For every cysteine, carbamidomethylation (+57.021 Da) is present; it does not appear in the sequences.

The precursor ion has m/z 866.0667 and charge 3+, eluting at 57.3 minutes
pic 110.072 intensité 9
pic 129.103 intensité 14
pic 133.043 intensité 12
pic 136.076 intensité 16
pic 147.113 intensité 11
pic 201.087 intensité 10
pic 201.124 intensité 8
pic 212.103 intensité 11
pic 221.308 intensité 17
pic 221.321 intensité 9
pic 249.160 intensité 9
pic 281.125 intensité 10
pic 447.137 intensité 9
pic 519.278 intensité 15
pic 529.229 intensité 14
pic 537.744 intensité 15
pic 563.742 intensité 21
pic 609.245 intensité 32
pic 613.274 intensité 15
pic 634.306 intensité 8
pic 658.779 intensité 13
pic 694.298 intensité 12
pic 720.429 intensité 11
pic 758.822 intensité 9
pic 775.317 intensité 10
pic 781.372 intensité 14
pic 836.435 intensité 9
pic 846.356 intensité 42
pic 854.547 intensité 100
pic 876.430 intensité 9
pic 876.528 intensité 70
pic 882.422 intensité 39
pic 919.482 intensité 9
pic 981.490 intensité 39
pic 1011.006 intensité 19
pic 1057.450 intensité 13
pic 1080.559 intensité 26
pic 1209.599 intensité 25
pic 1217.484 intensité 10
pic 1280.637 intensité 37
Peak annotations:
147.113 → y1
519.278 → y4
634.306 → y5
781.372 → y6
882.422 → y7
981.490 → y8
1080.559 → y9
1209.599 → y10
1280.637 → y11
775.317 → b6
846.356 → b7
1057.450 → b9
529.229 → b9²⁺
1217.484 → b10
609.245 → b10²⁺
658.779 → b11²⁺
694.298 → b12²⁺
758.822 → b13²⁺
129.103 → y1-H2O
249.160 → a2
201.087 → int AE
201.124 → int VT
212.103 → int PN
110.072 → Imm-H
133.043 → Imm-C(cam)
136.076 → Imm-Y
Call: YINHSCAPNCVAEVVTFDKEDK 99%
Modifications: only the fixed ones
Elemental formula: C111H170N30O38S2
Calculated monoisotopic mass: 2595.1734 Da
Mass error: +1.9 ppm
Matched intensity: 59%
Taxon: Homo sapiens
Neutral mass: 2595.178 Da

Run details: Derived from Homo sapiens. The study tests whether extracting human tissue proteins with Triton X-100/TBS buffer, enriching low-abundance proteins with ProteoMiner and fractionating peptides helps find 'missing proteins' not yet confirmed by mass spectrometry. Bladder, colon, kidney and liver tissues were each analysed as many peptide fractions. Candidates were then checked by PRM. Sample conditions: material: bladder tissue; method: LC-MS/MS, Q Exactive HF. Enzymatic digestion was performed using trypsin. Fragment ions were generated by HCD.